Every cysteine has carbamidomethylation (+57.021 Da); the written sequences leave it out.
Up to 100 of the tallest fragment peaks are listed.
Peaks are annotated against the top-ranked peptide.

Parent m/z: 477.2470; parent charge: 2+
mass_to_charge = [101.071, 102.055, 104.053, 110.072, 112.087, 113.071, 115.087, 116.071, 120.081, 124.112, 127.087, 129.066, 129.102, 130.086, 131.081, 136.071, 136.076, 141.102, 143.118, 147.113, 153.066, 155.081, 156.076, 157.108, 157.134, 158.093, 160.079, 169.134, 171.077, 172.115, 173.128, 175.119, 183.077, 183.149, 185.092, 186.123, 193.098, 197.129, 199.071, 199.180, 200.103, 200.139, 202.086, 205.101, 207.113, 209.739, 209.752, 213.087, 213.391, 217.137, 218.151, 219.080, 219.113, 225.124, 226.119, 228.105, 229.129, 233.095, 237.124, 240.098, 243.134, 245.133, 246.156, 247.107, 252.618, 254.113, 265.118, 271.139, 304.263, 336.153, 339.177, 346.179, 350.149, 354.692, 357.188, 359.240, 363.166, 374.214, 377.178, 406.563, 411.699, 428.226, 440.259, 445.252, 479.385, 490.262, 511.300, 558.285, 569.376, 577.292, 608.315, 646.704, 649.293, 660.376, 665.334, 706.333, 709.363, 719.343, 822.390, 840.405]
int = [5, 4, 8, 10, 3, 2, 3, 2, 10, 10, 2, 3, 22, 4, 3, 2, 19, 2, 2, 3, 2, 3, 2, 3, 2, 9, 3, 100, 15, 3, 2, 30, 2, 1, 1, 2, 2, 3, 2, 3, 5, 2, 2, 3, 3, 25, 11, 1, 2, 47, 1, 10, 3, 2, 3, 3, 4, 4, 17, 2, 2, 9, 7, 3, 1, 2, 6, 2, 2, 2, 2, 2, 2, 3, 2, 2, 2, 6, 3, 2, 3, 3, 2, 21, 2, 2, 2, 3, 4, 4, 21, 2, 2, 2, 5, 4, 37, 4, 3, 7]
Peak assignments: 175.119 (y1 +R); 246.156 (y2 +A); 374.214 (y3 +Q); 445.252 (y4 +A); 608.315 (y5 +Y); 709.363 (y6 +T); 840.405 (y7 +M); 245.133 (b2 +LM); 346.179 (b3 +T); 157.108 (y1-H2O); 158.093 (y1-NH3); 229.129 (y2-NH3); 357.188 (y3-NH3); 428.226 (y4-NH3); 822.390 (y7-H2O); 411.699 (y7-H2O++); 217.137 (a2); 271.139 (int(AQA)); 336.153 (int(TYA)); 363.166 (int(YAQ)); 101.071 (immonium Q); 104.053 (immonium M); 112.087 (immonium R-NH3); 136.076 (immonium Y)
Interpretation: LMTYAQAR (almost certain, 99%)
Modified residues: none | Formula: C41H68N12O12S | Calculated monoisotopic mass: 952.4800 Da | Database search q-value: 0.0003 | Stretches of unproven order: none

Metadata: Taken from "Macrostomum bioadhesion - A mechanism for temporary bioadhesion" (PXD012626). Source organism: Macrostomum lignano. Digestion: trypsin. Mass spectrometer Q Exactive, fragmentation HCD.